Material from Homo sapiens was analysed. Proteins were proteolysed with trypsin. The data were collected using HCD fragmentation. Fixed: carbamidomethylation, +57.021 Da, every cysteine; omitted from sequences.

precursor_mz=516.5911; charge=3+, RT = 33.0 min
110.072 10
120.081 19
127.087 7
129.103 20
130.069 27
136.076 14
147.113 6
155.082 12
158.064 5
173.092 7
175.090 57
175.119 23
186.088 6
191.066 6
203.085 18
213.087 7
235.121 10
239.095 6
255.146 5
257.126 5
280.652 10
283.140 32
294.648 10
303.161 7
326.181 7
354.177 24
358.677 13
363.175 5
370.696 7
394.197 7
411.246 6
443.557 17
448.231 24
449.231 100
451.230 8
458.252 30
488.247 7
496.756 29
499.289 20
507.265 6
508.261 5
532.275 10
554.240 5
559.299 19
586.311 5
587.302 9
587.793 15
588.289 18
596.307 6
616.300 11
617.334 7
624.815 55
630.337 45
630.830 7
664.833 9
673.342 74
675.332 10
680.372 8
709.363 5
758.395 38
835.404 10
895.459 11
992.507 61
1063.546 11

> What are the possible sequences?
{"MAPGQAPHQATPWR": "confident, 99%"}

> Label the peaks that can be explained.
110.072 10 immonium H
120.081 19 none
127.087 7 int. PG-CO
129.103 20 none
130.069 27 none
136.076 14 none
147.113 6 none
155.082 12 int. PG
158.064 5 none
173.092 7 int. AT
175.090 57 a2
175.119 23 y1
186.088 6 int. GQ
191.066 6 none
203.085 18 b2
213.087 7 none
235.121 10 int. PH
239.095 6 none
255.146 5 none
257.126 5 int. GQA
280.652 10 none
283.140 32 int. PGQ
294.648 10 none
303.161 7 none
326.181 7 none
354.177 24 int. APGQ
358.677 13 none
363.175 5 int. PHQ
370.696 7 y6-H2O^2
394.197 7 none
411.246 6 none
443.557 17 none
448.231 24 y7^2
449.231 100 y12^3
451.230 8 int. PGQAP
458.252 30 y3
488.247 7 y8-NH3^2
496.756 29 y8^2
499.289 20 none
507.265 6 none
508.261 5 none
532.275 10 y9^2
554.240 5 none
559.299 19 y4
586.311 5 none
587.302 9 y10-H2O^2
587.793 15 y10-NH3^2
588.289 18 int. PGQAPH
596.307 6 y10^2
616.300 11 y11-NH3^2
617.334 7 none
624.815 55 y11^2
630.337 45 y5
630.830 7 none
664.833 9 y12-NH3^2
673.342 74 y12^2
675.332 10 none
680.372 8 none
709.363 5 none
758.395 38 y6
835.404 10 none
895.459 11 y7
992.507 61 y8
1063.546 11 y9